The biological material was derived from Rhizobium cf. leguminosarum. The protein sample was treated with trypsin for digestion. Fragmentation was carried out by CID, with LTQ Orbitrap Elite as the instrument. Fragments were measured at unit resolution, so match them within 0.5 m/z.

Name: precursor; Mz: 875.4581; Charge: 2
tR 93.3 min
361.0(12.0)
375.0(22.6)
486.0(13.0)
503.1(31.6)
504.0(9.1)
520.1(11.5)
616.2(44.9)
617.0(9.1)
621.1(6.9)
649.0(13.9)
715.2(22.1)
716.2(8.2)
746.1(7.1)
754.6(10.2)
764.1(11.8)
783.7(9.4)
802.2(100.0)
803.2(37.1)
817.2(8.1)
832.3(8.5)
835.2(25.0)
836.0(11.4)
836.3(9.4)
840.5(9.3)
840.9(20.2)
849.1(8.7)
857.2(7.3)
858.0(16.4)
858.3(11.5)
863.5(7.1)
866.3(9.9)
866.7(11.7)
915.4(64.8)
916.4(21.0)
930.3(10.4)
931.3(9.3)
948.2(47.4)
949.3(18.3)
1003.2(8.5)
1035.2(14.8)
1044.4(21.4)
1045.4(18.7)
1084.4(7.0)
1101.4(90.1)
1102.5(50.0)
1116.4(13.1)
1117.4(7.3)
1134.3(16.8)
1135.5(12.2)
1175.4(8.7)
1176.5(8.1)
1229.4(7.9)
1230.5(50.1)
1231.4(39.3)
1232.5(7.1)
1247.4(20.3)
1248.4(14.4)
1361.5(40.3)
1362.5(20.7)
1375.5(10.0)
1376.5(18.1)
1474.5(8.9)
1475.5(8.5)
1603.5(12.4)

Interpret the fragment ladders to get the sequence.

Since the precursor at m/z 875.4581 has charge 2+, its neutral mass is 1748.902 Da.

Beginning at water plus a proton (19.018), read the y ions from the C-terminus:
y 375.0: +356.0 = an unassigned stretch
y 503.1: +128.1 = K/Q
y 616.2: +113.1 = L/I
y 715.2: +99.0 = V
y 802.2: +87.0 = S
y 915.4: +113.2 = L/I
y 1044.4: +129.0 = E
y 1101.4: +57.0 = G
y 1230.5: +129.1 = E
y 1361.5: +131.0 = M
Beyond the last y ion, up to the whole peptide (MH+): 388.4 = an unassigned stretch

b ions: N-terminus first, starting mass one proton (1.007):
b 520.1: +519.1 = an unassigned stretch
b 649.0: +128.9 = E
b 835.2: +186.2 = possibly W, or A + D, or E + G, or S + V (order not shown)
b 948.2: +113.0 = L/I
b 1035.2: +87.0 = S
b 1134.3: +99.1 = V
b 1247.4: +113.1 = L/I
b 1375.5: +128.1 = K/Q
b 1474.5: +99.0 = V
b 1603.5: +129.0 = E
The last b ion falls 128.4 short of MH+ minus water, which corresponds to K/Q

That gives [388.4 Da]MEGELSVL(K/Q)VE(K/Q); these steps do not settle the rest. Any L could be I.

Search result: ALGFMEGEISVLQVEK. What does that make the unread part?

388.4 = ALGF (calculated 388.211)
The whole peptide comes to 1748.902 Da, against 1748.902 measured.

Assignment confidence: almost certain
Annotation:
361.0 → a4
375.0 → y3
486.0 → y4-17
503.1 → y4
504.0 → y4 13C
520.1 → b5
616.2 → y5
617.0 → y5 13C
621.1 → a6
649.0 → b6
715.2 → y6
716.2 → y6 13C
754.6 → y13^2
802.2 → y7
803.2 → y7 13C
817.2 → b8-18
835.2 → b8
836.0 → b8 13C
866.3 → precursor-18^2
915.4 → y8
916.4 → y8 13C
930.3 → b9-18
948.2 → b9
949.3 → b9 13C
1035.2 → b10
1044.4 → y9
1084.4 → y10-17
1101.4 → y10
1102.5 → y10 13C
1116.4 → b11-18
1134.3 → b11
1135.5 → b11 13C
1229.4 → b12-18
1230.5 → y11
1231.4 → y11 13C
1247.4 → b12
1248.4 → b12 13C
1361.5 → y12
1362.5 → y12 13C
1375.5 → b13
1474.5 → b14
1475.5 → b14 13C
1603.5 → b15